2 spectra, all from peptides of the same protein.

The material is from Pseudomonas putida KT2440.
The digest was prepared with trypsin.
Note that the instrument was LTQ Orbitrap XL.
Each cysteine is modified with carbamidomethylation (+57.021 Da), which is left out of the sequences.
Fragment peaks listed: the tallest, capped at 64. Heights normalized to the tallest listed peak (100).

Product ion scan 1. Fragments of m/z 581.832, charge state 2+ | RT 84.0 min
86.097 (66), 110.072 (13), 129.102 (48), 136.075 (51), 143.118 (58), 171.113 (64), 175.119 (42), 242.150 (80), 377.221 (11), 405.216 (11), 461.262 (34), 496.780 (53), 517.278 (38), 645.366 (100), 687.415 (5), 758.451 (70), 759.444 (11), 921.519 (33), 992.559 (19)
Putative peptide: GLAYIKVNER [0.99]
Annotation: 86.097 (immonium L/I), 136.075 (immonium Y), 143.118 (a(2)), 171.113 (b(2)), 175.119 (y(1)), 242.150 (b(3)), 377.221 (a(4)), 405.216 (b(4)), 461.262 (y(7)²⁺), 496.780 (y(8)²⁺), 517.278 (y(4)), 645.366 (y(5)), 758.451 (y(6)), 921.519 (y(7)), 992.559 (y(8))

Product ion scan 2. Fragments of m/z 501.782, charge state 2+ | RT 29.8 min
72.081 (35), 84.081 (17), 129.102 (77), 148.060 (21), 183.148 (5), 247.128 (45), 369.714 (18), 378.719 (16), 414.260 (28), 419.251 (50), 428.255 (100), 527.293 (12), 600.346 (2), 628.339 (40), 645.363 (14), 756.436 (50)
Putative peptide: LREQTKVE [0.98]
Annotation: 72.081 (immonium V), 84.081 (immonium K-NH3), 148.060 (y(1)), 247.128 (y(2)), 369.714 (b(6)-H2O²⁺), 378.719 (b(6)²⁺), 419.251 (b(7)-H2O²⁺), 428.255 (b(7)²⁺), 527.293 (b(4)), 600.346 (a(5)), 628.339 (b(5)), 756.436 (b(6))

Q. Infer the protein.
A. Aspartate--tRNA(Asp/Asn) ligase (aspS, Q88NJ4).

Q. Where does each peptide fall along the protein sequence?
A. GLAYIKVNER (351-360), LREQTKVE (584-591).

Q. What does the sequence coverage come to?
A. Together they cover 18 out of 591 residues (3%).